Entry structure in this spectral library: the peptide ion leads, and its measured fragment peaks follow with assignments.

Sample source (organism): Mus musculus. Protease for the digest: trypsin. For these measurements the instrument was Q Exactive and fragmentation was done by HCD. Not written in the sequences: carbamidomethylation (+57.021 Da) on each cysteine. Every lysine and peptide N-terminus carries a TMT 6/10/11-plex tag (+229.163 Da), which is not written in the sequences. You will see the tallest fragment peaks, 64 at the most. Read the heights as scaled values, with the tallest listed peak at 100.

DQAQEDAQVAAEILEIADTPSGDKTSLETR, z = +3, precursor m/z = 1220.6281
101.071	7	immonium Q
115.087	8	internal AA-CO
143.082	11	internal AA
171.113	10	internal VA
175.119	19	y1
187.071	8	internal DA
188.160	7	?
197.128	8	?
200.103	17	internal QA
201.087	17	internal AE
215.139	10	internal EI-CO
227.067	8	internal ED-H2O
230.170	49	whole tag
243.134	15	internal EI
245.077	14	internal ED
272.124	13	internal AAE
273.212	12	?
276.167	54	y2
314.171	7	internal AEI
315.130	10	internal DAQ
316.114	7	internal EDA
336.679	11	?
345.197	37	b1
362.223	7	?
376.276	12	?
401.201	11	internal IADT
444.172	8	internal AQED
445.261	11	a2
458.714	41	?
473.256	45	b2
494.233	66	?
516.298	11	a3
532.319	60	y7^2
544.293	42	b3
549.257	10	?
558.262	33	?
561.320	7	?
598.792	10	?
599.286	6	?
599.788	8	?
605.329	9	y5
607.796	100	?
643.315	34	?
672.351	59	b4
678.829	12	?
710.385	16	y11^2
738.896	13	?
739.398	17	?
760.909	32	y12^2
761.410	46	y12^2 M+1
788.470	7	?
801.394	24	b5
910.985	7	?
916.421	61	b6
987.456	28	b7
1063.635	15	y7
1115.517	38	b8
1214.588	15	b9
1215.290	7	?
1285.621	10	b10
1419.768	15	y11
1485.700	7	b12
1520.811	10	y12
1521.819	11	y12 M+1
P(correct): 99%

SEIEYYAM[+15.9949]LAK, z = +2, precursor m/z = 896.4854
100.104	2	?
110.072	5	?
120.081	3	?
136.076	16	immonium Y
173.150	2	?
175.119	2	?
175.157	2	?
176.160	11	?
186.153	6	?
187.107	2	?
188.160	17	?
197.129	2	?
230.170	100	whole tag
243.135	2	internal EI
248.181	2	?
273.212	4	?
289.207	10	a1
301.244	5	?
317.202	28	b1
318.145	2	?
376.276	61	y1
400.240	2	?
401.307	2	?
418.250	27	a2
428.235	6	b2-H2O
446.245	93	b2
446.309	2	?
447.313	40	y2
531.335	15	a3
559.329	30	b3
560.398	21	y3
573.356	2	?
643.434	37	y4-CH4SO
644.391	2	?
660.376	14	a4
670.363	2	b4-H2O
687.374	2	?
688.371	74	b4
704.415	2	?
714.471	29	y5-CH4SO
823.442	13	a5
829.447	10	?
851.434	39	b5
855.480	7	?
863.981	6	?
864.485	68	prec-CH4SO^2
877.533	16	y6-CH4SO
887.984	2	?
986.504	15	a6
1014.497	22	b6
1040.598	14	y7-CH4SO
1042.596	3	?
1085.535	20	b7
1168.571	11	b8-CH4SO
1169.636	8	y8-CH4SO
1281.656	5	b9-CH4SO
1282.682	2	?
1283.725	5	?
1353.697	2	?
1498.803	2	?
1499.802	2	?
1569.837	2	?
1570.837	11	?
1572.849	9	?
P(correct): 99%

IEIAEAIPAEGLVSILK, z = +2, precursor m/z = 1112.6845
100.968	5	?
110.072	8	?
120.081	12	?
124.879	5	?
138.917	5	?
158.092	6	?
173.128	5	?
187.106	7	internal VS
209.694	6	?
230.170	100	whole tag
279.134	28	?
291.967	5	?
315.259	27	a1
343.254	39	b1
355.162	10	internal PAEG
376.276	65	y1
433.749	6	?
444.302	8	a2
452.458	5	?
463.720	6	?
468.246	7	internal PAEGL
472.298	82	b2
489.361	43	y2
533.374	6	?
567.314	9	internal PAEGLV
585.381	32	b3
597.327	9	?
602.448	7	y3
611.171	6	?
656.417	35	b4
668.307	6	?
689.476	25	y4
757.466	7	a5
784.386	7	?
785.462	74	b5
826.393	9	?
841.302	6	?
856.501	65	b6
939.470	9	?
941.012	6	?
942.578	7	?
969.579	37	b7
991.910	6	?
1255.773	26	y10
1408.309	6	?
1688.871	6	?
2276.381	7	?
P(correct): 99%